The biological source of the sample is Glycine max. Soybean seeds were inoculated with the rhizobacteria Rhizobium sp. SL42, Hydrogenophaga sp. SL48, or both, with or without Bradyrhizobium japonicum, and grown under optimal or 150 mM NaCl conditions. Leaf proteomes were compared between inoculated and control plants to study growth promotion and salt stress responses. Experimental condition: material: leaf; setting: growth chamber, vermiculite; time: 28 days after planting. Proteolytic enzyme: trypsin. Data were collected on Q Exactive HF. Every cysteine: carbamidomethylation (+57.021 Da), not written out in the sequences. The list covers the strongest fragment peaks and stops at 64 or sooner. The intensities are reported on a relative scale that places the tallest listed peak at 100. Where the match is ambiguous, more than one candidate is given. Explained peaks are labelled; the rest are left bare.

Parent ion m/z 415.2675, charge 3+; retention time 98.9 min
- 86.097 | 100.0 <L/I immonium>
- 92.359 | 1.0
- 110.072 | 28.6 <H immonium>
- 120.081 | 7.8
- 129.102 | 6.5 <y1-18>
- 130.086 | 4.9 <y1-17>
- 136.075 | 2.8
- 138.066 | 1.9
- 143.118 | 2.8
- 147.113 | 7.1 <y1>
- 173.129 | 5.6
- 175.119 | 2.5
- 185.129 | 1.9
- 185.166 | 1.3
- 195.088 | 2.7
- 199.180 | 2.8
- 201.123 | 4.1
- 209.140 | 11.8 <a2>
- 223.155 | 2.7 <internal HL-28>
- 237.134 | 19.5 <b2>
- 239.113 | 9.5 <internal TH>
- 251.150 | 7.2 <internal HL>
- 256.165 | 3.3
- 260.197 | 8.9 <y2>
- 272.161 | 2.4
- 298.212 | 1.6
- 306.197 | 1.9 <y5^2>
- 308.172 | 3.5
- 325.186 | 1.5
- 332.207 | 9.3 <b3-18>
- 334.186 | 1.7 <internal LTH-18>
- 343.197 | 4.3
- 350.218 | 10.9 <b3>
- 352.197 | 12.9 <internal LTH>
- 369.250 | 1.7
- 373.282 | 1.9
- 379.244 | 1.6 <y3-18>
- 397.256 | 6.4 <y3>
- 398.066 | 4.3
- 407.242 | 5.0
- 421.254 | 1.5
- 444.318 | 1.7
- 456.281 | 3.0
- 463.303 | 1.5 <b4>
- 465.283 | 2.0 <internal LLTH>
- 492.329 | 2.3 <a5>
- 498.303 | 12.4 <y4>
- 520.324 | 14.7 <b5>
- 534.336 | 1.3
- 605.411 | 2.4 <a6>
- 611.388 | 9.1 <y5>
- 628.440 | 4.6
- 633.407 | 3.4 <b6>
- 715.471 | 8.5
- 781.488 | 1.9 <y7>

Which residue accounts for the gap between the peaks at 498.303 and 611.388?
Difference 113.085, in line with leucine or isoleucine (L/I) (residue mass 113.084).

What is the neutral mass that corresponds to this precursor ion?
With 1.00728 as the proton mass, (m/z − 1.00728) × 3 = 1242.781 Da.

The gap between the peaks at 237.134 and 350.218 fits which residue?
Gap 113.084: leucine or isoleucine (L/I), residue mass 113.084.

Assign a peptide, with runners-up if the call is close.
HVILGLLTHLK
Conf.: secure, 99%
Other possibilities: none

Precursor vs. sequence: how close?
Theoretical m/z = 415.2677, thus error = -0.4 ppm.

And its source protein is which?
EF-hand domain-containing protein (LOC100809896, I1M329), residues 271 to 281 (not unique: other genes encoding it, 1).

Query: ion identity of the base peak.
The signal at m/z 86.097 corresponds to L/I immonium, namely the immonium ion of leucine or isoleucine.

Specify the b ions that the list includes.
b2, b3, b4, b5 and b6.